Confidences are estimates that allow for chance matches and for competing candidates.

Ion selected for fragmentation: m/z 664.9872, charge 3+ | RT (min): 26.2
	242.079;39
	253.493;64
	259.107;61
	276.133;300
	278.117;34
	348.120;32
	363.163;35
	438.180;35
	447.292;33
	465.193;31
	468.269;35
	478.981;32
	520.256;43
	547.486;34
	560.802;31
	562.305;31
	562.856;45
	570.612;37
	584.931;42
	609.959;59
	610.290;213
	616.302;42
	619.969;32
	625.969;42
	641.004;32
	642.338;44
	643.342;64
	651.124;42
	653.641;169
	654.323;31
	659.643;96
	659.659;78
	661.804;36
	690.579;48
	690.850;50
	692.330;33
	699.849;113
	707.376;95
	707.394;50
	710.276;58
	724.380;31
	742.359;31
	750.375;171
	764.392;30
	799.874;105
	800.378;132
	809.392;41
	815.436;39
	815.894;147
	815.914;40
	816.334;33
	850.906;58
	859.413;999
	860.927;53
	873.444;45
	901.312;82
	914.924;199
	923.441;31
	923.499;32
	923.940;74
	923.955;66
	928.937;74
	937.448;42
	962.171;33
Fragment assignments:
447.292 y4
707.376 y6
560.802 y10++
642.338 y11++
699.849 y12++
750.375 y13++
815.894 y14++
859.413 y15++
923.441 y16++
276.133 b2
363.163 b3
710.276 b6
937.448 b16++
690.850 y12-H2O++
850.906 y15-NH3++
914.924 y16-NH3++
259.107 b2-NH3
928.937 b16-NH3++
348.120 internal MTD
Match: FQSMTDYGKDLMEKAKT, secure, 99%
Elemental formula: C86H137N21O29S2
Precursor error: +3.3 ppm
Backbone bonds with an ion: 10 of 16
From protein: Apolipoprotein A-II (Apoa2, P09813)
Protein positions: 38-54
Protein's organism: Mus musculus
Neutral mass: 1991.940 Da
Order not shown by the fragments: G8-L11, M12-E13, K14-K16

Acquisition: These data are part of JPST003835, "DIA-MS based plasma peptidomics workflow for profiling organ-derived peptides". The biological material was derived from Mus musculus. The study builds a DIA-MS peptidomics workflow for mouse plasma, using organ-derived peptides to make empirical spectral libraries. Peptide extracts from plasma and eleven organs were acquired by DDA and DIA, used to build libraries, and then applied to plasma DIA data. Sample conditions: material: plasma; extract: endogenous peptide extract. Measurement was carried out with no protease digestion. The measurements were made on timsTOF HT.